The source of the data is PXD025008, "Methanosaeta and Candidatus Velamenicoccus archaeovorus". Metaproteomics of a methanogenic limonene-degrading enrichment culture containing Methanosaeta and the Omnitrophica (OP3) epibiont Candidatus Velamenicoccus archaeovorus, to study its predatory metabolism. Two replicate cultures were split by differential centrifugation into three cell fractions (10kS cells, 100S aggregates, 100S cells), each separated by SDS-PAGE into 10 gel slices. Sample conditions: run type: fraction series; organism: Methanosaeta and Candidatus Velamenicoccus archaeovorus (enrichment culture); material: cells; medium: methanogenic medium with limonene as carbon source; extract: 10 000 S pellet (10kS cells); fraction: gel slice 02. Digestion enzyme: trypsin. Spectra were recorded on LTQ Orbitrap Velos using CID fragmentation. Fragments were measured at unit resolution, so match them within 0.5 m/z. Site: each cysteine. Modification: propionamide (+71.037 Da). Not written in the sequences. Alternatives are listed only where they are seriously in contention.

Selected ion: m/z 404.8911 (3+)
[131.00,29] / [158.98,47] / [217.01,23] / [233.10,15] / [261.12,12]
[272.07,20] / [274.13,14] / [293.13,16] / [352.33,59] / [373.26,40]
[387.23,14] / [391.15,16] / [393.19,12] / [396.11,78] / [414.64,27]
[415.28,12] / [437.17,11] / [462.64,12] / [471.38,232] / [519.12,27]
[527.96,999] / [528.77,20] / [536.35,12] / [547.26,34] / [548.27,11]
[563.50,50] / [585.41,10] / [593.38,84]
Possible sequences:
- SAILNHETTVK (90%)
Theoretical neutral mass: 1211.6510 Da
Mass error: +0.4 ppm
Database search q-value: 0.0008
Observed mass: 1211.651 Da
Peak assignments:
131.00,a2
158.98,b2
352.33,y9^3
414.64,y7^2
471.38,y8^2
527.96,y9^2
563.50,y10^2